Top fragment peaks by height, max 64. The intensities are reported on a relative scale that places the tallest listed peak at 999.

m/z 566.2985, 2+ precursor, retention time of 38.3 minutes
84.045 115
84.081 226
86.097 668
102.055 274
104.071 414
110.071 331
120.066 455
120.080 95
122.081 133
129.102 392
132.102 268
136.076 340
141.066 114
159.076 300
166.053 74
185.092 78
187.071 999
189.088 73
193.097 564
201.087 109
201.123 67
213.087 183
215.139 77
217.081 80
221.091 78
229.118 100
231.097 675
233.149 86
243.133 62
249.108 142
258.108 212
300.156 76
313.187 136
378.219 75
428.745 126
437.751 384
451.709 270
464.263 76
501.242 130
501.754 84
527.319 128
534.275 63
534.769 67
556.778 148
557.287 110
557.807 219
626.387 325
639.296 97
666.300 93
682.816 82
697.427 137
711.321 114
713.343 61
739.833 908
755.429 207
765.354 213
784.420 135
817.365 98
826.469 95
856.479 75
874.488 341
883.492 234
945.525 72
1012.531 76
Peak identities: 187.071 -> b2; 231.097 -> y2-H2O; 86.097 -> Imm-L/I; 120.066 -> y1; 437.751 -> y8²⁺; 874.488 -> y8; 626.387 -> PSKTLV internal; 159.076 -> a2; 102.055 -> y1-H2O; 883.492 -> b9; 84.081 -> Imm-K-NH3; 258.108 -> b3; 249.108 -> y2; 313.187 -> PSK internal; 784.420 -> b8; 527.319 -> PSKTL internal; 428.745 -> y8-H2O²⁺; 84.045 -> Imm-E-H2O; 201.087 -> EA internal; 229.118 -> VE internal; 185.092 -> PS internal; 215.139 -> TL internal; 1012.531 -> b10; 464.263 -> y9-H2O²⁺; 856.479 -> y8-H2O; 945.525 -> y9; 201.123 -> VE-CO internal
Candidate sequences:
  GEAPSKTLVET (confidence 99%)
Modifications: none
Chemical formula: C48H82N12O19
Precursor error: +0.5 ppm
Share of listed intensity explained: 50%
Backbone bonds with an ion: 5 of 10
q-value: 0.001
Observed mass: 1130.582 Da

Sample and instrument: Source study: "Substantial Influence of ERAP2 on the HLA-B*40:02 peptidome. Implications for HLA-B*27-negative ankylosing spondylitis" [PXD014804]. The specimen is from Homo sapiens. Recorded for this sample: strain: HMy2.C1R transfected with HLA-B*40:02; material: B lymphoblastoid cells; extract: HLA class I-bound peptides (W6/32 immunoaffinity, acid elution). The analysis was done without digesting the sample with a protease. Acquisition details: instrument Q Exactive, fragmentation HCD.